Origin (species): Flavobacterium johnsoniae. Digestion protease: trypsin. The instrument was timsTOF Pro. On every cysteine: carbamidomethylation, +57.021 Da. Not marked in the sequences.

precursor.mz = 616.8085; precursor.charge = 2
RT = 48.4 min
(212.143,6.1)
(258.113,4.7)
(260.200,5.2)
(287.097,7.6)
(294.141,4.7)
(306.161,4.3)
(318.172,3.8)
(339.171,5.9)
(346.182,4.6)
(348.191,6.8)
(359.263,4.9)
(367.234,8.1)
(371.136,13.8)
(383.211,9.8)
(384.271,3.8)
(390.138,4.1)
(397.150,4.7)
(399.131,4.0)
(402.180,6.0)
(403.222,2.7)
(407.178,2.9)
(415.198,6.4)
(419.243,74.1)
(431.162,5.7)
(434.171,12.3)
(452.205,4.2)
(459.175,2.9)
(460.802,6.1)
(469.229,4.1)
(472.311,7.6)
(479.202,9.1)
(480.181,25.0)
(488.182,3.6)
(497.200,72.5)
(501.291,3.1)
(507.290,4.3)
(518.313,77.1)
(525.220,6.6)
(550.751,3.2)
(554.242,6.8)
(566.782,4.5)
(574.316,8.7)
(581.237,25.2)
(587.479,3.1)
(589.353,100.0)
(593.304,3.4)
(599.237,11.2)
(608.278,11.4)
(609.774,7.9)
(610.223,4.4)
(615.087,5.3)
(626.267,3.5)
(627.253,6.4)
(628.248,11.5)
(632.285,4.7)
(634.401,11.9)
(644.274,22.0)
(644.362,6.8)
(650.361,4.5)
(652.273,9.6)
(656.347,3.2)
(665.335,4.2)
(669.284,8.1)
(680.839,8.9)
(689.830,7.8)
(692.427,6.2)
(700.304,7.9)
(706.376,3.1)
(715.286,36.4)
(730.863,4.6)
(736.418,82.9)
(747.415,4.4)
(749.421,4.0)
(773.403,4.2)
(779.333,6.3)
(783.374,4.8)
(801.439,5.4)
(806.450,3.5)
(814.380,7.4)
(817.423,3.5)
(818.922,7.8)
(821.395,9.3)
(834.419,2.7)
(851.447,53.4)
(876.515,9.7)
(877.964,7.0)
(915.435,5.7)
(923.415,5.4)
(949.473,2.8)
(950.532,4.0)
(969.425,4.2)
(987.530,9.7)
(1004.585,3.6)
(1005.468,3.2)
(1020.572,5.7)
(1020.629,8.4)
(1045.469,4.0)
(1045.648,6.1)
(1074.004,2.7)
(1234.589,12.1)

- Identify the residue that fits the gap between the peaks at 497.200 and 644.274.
  The peaks are 147.074 apart, matching phenylalanine (F) with residue mass 147.068.

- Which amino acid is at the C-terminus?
  R, arginine.

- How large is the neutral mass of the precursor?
  Computed: 1231.602 Da. Method: (m/z − 1.00728) × 2.

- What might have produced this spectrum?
    (pyro)-QVGNDFAVIMR, 0.99

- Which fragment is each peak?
  589.35,y5
736.42,y6
518.31,y4
419.24,y3
497.20,b5
851.45,y7
480.18,b5-NH3
644.27,b6
434.17,int GNDF
287.10,int GND
814.38,b8
627.25,b6-NH3
306.16,y2
626.27,b6-H2O
501.29,y4-NH3
834.42,y7-NH3